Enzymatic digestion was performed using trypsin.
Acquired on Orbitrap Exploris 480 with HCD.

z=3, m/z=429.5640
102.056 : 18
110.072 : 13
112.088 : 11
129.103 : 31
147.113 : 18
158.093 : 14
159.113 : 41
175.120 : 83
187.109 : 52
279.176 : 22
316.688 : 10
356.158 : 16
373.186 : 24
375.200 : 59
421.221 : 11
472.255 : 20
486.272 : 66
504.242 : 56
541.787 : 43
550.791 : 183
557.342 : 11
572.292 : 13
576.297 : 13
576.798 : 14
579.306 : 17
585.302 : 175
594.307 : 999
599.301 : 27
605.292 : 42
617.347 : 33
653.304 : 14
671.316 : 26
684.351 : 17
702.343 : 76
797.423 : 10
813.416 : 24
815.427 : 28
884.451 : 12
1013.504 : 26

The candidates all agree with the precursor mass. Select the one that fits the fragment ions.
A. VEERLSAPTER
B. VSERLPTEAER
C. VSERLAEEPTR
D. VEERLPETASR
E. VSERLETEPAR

B, VSERLPTEAER. Matched b and y ions per candidate: 2 for A, 11 for B, 8 for C, 2 for D and 8 for E.

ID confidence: almost certain
Labelled peaks: 594.307 [y10++], 550.791 [y9++], 585.302 [y10-H2O++], 175.120 [y1+], 702.343 [y6+], 486.272 [y8++], 375.200 [y3+], 504.242 [y4+], 187.109 [b2+], 541.787 [y9-H2O++], 605.292 [y5+], 159.113 [a2+], 815.427 [y7+], 373.186 [int. SER], 472.255 [b4+], 102.056 [imm. E], 158.093 [y1-NH3+], 112.088 [imm. R-NH3], 797.423 [y7-H2O+]